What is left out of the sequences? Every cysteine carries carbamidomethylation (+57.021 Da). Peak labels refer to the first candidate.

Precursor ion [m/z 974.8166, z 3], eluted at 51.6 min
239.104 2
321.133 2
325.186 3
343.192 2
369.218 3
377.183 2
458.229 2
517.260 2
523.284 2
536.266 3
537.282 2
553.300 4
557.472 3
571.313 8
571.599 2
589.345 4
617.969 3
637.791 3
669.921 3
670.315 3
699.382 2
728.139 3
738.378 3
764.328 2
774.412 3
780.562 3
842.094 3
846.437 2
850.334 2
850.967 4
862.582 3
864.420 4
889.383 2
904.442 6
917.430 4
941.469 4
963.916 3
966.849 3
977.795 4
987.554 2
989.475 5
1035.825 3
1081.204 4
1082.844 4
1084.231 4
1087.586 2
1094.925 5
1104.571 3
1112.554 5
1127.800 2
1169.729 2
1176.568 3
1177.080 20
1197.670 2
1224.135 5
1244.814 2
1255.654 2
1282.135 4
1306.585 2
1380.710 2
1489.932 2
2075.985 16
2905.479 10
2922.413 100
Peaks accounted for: 325.186 b3-H2O, 343.192 b3, 458.229 b4, 553.300 b5-H2O, 571.313 b5, 846.437 b7, 1112.554 y20++, 1176.568 y21++, 1282.135 y23-NH3++
Likeliest peptide: TLQDLQFPTVLETISDGCNTDIGKEK [0.60]
Measured neutral mass: 2921.428 Da

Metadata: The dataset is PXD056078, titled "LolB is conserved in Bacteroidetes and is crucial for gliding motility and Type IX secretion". Taxon: Flavobacterium johnsoniae. Proteins were digested with trypsin. The spectra were recorded on timsTOF Pro.